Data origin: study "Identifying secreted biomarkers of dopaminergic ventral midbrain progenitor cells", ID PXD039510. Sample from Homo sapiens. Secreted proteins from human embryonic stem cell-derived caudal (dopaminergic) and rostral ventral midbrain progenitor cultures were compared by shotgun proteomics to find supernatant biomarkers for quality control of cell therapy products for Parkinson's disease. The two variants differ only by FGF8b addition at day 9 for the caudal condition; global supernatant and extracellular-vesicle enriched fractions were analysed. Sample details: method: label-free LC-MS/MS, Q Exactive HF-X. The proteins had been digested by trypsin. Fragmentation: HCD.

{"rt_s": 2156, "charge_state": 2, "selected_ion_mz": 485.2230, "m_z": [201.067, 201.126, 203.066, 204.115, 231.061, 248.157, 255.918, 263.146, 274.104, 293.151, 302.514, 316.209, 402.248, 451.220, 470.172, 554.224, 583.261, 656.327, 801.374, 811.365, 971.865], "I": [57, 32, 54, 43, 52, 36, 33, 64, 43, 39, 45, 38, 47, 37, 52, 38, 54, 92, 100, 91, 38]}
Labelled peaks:
y2+: 248.157
y3+: 470.172
y4+: 583.261
y6+: 811.365
b3+: 274.104
Proposed sequence: SADLLC(cys)TK, probability 90%
Modifications: cysteinylation on C6
Calculated mass: 968.4307 Da
Backbone bonds with an ion: 5 of 7
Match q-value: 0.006
Protein's organism: Homo sapiens
Order taken from the database: S1-A2, T7-K8